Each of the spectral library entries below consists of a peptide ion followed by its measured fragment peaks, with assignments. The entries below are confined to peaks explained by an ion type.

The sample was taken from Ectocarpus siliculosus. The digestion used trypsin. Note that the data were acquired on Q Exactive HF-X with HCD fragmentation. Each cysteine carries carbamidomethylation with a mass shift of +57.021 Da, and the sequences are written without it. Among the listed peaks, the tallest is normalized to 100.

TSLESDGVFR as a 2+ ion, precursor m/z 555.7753
- moz = 84.045, relInt = 8, ann = imm(E-H2O)
- moz = 86.097, relInt = 100, ann = imm(L/I)
- moz = 102.055, relInt = 10, ann = imm(E)
- moz = 120.081, relInt = 39, ann = imm(F)
- moz = 161.092, relInt = 37, ann = a2
- moz = 171.077, relInt = 10, ann = b2-H2O
- moz = 173.129, relInt = 17, ann = internal SL-CO
- moz = 175.119, relInt = 22, ann = y1
- moz = 189.087, relInt = 36, ann = b2
- moz = 201.123, relInt = 14, ann = internal SL
- moz = 215.139, relInt = 22, ann = internal LE-CO
- moz = 243.134, relInt = 22, ann = internal LE
- moz = 284.160, relInt = 26, ann = b3-H2O
- moz = 322.188, relInt = 6, ann = y2
- moz = 478.275, relInt = 36, ann = y4
- moz = 593.305, relInt = 9, ann = y5
- moz = 680.336, relInt = 46, ann = y6
- moz = 791.367, relInt = 8, ann = y7-H2O
- moz = 809.379, relInt = 44, ann = y7
- moz = 922.462, relInt = 22, ann = y8
How sure: 99%

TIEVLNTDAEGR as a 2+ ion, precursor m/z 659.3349
- moz = 102.055, relInt = 8, ann = imm(E)
- moz = 175.119, relInt = 23, ann = y1
- moz = 187.144, relInt = 100, ann = a2
- moz = 197.128, relInt = 6, ann = b2-H2O
- moz = 201.123, relInt = 12, ann = internal EV-CO
- moz = 215.139, relInt = 50, ann = b2
- moz = 229.117, relInt = 8, ann = internal EV
- moz = 232.140, relInt = 10, ann = y2
- moz = 243.133, relInt = 7, ann = internal IE
- moz = 344.182, relInt = 38, ann = b3
- moz = 432.221, relInt = 11, ann = y4
- moz = 443.251, relInt = 9, ann = b4
- moz = 547.247, relInt = 7, ann = y5
- moz = 648.292, relInt = 10, ann = y6
- moz = 745.313, relInt = 5, ann = y7-NH3
- moz = 762.336, relInt = 27, ann = y7
- moz = 875.420, relInt = 31, ann = y8
- moz = 974.489, relInt = 16, ann = y9
- moz = 1103.532, relInt = 26, ann = y10
How sure: 99%

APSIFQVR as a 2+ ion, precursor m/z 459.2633
- moz = 70.066, relInt = 100, ann = imm(P)
- moz = 86.097, relInt = 34, ann = imm(L/I)
- moz = 120.081, relInt = 18, ann = imm(F)
- moz = 141.102, relInt = 71, ann = a2
- moz = 169.097, relInt = 42, ann = b2
- moz = 175.119, relInt = 21, ann = y1
- moz = 238.120, relInt = 10, ann = b3-H2O
- moz = 256.128, relInt = 16, ann = b3
- moz = 402.249, relInt = 15, ann = y3
- moz = 423.745, relInt = 60, ann = y7 2+
- moz = 549.315, relInt = 78, ann = y4
- moz = 662.399, relInt = 30, ann = y5
- moz = 749.431, relInt = 85, ann = y6
How sure: 99%